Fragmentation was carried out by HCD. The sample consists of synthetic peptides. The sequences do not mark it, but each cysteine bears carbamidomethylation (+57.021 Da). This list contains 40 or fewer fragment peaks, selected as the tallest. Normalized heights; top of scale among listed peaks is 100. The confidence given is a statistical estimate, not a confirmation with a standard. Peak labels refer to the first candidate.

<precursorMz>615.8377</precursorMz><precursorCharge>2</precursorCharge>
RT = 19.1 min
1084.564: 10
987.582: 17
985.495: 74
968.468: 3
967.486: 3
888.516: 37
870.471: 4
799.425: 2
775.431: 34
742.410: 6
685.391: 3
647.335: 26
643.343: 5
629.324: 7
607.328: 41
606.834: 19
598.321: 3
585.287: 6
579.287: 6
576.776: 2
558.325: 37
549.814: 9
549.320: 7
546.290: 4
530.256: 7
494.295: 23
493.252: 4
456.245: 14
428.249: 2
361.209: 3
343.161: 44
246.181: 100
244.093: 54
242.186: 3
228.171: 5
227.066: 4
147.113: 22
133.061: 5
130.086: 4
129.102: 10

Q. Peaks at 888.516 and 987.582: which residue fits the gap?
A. With a residue mass of 99.068, valine (V) matches the gap of 99.066.

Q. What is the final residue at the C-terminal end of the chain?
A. Residue: lysine (K).

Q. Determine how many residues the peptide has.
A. Peptide length = 11 residues.

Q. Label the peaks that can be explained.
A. 147.113: y1+, 246.181: y2+, 361.209: y3+, 546.290: y5+, 647.335: y6+, 775.431: y7+, 888.516: y8+, 987.582: y9+, 494.295: y9++, 558.325: y10++, 244.093: b2+, 343.161: b3+, 456.245: b4+, 685.391: b6+, 799.425: b7+, 870.471: b8+, 985.495: b9+, 493.252: b9++, 1084.564: b10+, 129.102: y1-H2O+, 130.086: y1-NH3+, 228.171: y2-H2O+, 629.324: y6-H2O+, 549.320: y10-H2O++, 549.814: y10-NH3++, 227.066: b2-NH3+, 967.486: b9-H2O+, 968.468: b9-NH3+, 428.249: a4+, 606.834: precursor-H2O++, 607.328: precursor-NH3++, 242.186: int. IK

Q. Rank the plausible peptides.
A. DQVIKTNADVK
Estimated probability: 99%

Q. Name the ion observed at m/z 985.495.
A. m/z 985.495 corresponds to b9+, i.e. the first 9 residues (DQVIKTNAD), charge 1+.

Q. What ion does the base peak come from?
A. m/z 246.181 corresponds to y2+, i.e. the last 2 residues (VK), charge 1+.

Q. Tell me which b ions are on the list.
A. b2, b3, b4, b6, b7, b8, b9 and b10.